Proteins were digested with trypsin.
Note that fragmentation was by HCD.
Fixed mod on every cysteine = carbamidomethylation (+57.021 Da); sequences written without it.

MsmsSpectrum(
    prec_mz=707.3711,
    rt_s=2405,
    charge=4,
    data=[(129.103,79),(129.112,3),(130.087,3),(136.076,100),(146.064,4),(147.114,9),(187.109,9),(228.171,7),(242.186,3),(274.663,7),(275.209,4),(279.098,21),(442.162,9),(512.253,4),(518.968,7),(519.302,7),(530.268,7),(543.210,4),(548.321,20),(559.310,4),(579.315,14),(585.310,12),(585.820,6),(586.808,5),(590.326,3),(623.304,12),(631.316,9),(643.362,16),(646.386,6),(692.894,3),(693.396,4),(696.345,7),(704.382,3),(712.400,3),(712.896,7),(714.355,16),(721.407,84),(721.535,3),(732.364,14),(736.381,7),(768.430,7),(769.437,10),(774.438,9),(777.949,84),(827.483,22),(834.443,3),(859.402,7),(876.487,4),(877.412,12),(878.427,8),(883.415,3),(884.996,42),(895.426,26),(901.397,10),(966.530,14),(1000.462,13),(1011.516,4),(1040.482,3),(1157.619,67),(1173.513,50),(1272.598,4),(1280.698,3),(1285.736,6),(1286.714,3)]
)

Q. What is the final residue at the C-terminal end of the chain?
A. Lysine, written K.

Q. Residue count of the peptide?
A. 24 residues long.

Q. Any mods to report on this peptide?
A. Yes, as follows: acetylation on the N-terminus.

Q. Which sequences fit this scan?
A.
1. [Acetyl]-MVKETTYYDVLGVKPNATQEELKK: secure, 99%

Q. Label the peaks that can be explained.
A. 147.114 y1, 275.209 y2, 646.386 y5, 774.438 y6, 1157.619 y10, 579.315 y10 2+, 643.362 y11 2+, 692.894 y12 2+, 721.407 y13 2+, 777.949 y14 2+, 518.968 y14 3+, 827.483 y15 2+, 884.996 y16 2+, 966.530 y17 2+, 530.268 b4, 631.316 b5, 732.364 b6, 895.426 b7, 1173.513 b9, 1272.598 b10, 129.103 y1-H2O, 130.087 y1-NH3, 712.400 y13-H2O 2+, 712.896 y13-NH3 2+, 769.437 y14-NH3 2+, 876.487 y16-NH3 2+, 512.253 b4-H2O, 714.355 b6-H2O, 877.412 b7-H2O, 1040.482 b8-H2O, 146.064 a1, 228.171 int VK, 242.186 int LK, 279.098 int YD, 442.162 int YYD, 543.210 int TYYD, 136.076 immonium Y, 519.302 y14 3+ isotope, 693.396 y12 2+ isotope

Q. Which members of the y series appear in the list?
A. y1, y2, y5, y6, y10, y11, y12, y13, y14, y15, y16 and y17.

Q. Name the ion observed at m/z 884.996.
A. At m/z 884.996 the ion is y16 2+, which denotes the last 16 residues (DVLGVKPNATQEELKK), charge 2+.